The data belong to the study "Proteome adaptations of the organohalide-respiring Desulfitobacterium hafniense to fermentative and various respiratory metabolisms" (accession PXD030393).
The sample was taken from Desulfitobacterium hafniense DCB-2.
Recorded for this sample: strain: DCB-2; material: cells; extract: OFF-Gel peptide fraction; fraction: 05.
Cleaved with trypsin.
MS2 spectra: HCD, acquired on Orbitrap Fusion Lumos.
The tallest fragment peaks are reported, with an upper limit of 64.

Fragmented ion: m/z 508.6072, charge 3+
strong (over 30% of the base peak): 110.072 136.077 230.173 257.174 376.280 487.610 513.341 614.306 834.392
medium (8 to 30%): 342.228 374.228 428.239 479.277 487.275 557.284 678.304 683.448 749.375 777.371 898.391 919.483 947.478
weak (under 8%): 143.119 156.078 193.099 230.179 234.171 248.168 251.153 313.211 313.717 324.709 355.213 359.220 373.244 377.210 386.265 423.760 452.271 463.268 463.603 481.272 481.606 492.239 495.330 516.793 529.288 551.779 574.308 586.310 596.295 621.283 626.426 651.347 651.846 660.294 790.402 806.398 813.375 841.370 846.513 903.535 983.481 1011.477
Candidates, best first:
  [TMT6plex]-M[Oxidation]DEGYGLHK[TMT6plex] 99%
Calculated monoisotopic mass: 1522.7856 Da
Error: +9.3 ppm
Bond coverage: 8 of 8
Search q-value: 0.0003
Protein: Single-stranded-DNA-specific exonuclease RecJ (Dhaf_3611, B8FQU1)
Protein positions: 120-128
Organism: Desulfitobacterium hafniense
Order not fixed by the main ion series: none
Peak labels: immonium H = 110.072; immonium Y = 136.077; tag ion = 230.173; internal LH = 251.153; y2++ = 257.174; y3++ = 313.717; y4++ = 342.228; y1+ = 376.280; b1+ = 377.210; y5++ = 423.760; b2-CH4SO+ = 428.239; y6++ = 452.271; p-CH4SO+++ = 487.275; p-CH4SO+++ M+1 = 487.610; b2+ = 492.239; y2-H2O+ = 495.330; y2+ = 513.341; y7++ = 516.793; b3-CH4SO+ = 557.284; y8++ = 574.308; b4-CH4SO+ = 614.306; b3+ = 621.283; y3+ = 626.426; b4-H2O+ = 660.294; b4+ = 678.304; y4+ = 683.448; b5-CH4SO+ = 777.371; a5+ = 813.375; b6-CH4SO+ = 834.392; b5+ = 841.370; y5+ = 846.513; b6+ = 898.391; y6+ = 903.535; b7-CH4SO+ = 947.478; a7+ = 983.481; b7+ = 1011.477